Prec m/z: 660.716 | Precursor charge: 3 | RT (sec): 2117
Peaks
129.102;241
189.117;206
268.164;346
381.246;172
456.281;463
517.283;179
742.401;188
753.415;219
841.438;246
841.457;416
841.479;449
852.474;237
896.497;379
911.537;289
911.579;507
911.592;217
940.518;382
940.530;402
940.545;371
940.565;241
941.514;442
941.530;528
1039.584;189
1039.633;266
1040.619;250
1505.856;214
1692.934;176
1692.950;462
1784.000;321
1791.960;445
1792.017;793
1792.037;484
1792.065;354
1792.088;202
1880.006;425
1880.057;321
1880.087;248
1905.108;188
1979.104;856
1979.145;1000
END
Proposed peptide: VPSGKIMQVVDEKLPGLLG
Confidence: 0.90
PTMs: none; Bond coverage: 7 of 18; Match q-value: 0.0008; Protein: Acid ceramidase (ASAH1, Q13510); Location: 88-106; Observed mass: 1979.126 Da; Order not fixed by the main ion series: V1-P2, S3-Q8, D11-L14, P15-L17
Peak labels: 189.117 [y2 +LG]; 456.281 [y5 +PGL]; 941.530 [y9]; 1040.619 [y10 +V]; 1784.000 [y17]; 841.457 [b8]; 940.530 [b9 +V]; 1039.584 [b10 +V]; 1792.017 [b17]; 896.497 [b17^2]; 1905.108 [b18 +L]; 268.164 [int. LPG]; 381.246 [int. LPGL]

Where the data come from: The sample is from Homo sapiens. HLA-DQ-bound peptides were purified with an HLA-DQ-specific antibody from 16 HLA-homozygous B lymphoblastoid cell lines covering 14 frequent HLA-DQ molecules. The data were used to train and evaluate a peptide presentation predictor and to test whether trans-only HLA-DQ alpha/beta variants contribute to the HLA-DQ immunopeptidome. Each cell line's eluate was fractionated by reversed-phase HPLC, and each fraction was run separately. The sample: run type: fraction series; strain: IHW09063; material: HLA-homozygous B lymphoblastoid cells; medium: RPMI with 15% fetal bovine serum and sodium pyruvate; extract: HLA-DQ-bound peptides (SPVL3 antibody affinity eluate); fraction: RP-HPLC fraction 25. Measurement was carried out with no protease digestion. Source instrument: TripleTOF 5600.